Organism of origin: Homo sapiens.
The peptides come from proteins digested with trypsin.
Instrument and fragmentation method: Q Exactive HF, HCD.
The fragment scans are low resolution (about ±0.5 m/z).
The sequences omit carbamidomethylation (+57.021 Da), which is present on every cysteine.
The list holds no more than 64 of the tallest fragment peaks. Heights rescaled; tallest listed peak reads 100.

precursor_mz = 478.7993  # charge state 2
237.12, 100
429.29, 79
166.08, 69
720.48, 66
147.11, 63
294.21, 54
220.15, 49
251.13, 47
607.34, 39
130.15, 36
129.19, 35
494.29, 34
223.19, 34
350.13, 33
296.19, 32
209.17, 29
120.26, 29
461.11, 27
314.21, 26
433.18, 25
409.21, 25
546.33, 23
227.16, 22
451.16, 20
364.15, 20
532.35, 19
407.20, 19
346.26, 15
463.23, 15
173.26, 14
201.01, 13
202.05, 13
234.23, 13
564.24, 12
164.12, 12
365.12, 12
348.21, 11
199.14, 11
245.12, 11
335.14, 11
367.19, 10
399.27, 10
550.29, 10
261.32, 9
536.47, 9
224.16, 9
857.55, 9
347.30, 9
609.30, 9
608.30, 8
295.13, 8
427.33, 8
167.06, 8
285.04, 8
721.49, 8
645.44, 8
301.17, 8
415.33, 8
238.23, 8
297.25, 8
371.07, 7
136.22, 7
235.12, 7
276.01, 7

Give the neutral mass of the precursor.
Mass (neutral) 955.584 Da, computed as (m/z − 1.00728) × 2.

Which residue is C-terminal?
Lysine, symbol K.

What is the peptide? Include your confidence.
{"VHLLSLFK": "high"}

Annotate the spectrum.
m/z 129.19: y(1)-H2O
m/z 147.11: y(1)
m/z 209.17: a(2)
m/z 237.12: b(2)
m/z 294.21: y(2)
m/z 350.13: b(3)
m/z 407.20: y(3)
m/z 429.29: y(7)++
m/z 463.23: b(4)
m/z 494.29: y(4)
m/z 532.35: b(5)-H2O
m/z 550.29: b(5)
m/z 607.34: y(5)
m/z 608.30: y(5) isotope
m/z 645.44: b(6)-H2O
m/z 720.48: y(6)
m/z 721.49: y(6) isotope
m/z 857.55: y(7)

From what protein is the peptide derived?
Scinderin (SCIN, Q9Y6U3), residues 480 to 487.

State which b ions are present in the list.
b2, b3, b4 and b5.